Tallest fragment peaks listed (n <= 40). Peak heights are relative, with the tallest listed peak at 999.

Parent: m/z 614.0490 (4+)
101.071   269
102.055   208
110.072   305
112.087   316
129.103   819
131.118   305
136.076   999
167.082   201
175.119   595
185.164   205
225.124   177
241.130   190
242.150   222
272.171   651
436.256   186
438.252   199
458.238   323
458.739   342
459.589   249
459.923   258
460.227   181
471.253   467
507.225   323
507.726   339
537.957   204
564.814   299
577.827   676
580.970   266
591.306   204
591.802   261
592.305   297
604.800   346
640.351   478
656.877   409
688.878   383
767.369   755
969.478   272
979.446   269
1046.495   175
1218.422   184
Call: no confident match
Measured neutral mass: 2452.167 Da

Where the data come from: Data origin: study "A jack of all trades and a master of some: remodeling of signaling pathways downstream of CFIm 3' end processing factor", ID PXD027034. The sample was taken from Homo sapiens. Recorded for this sample: material: cultured cells (cell line). The mass spectrometer used for acquisition was Q Exactive HF.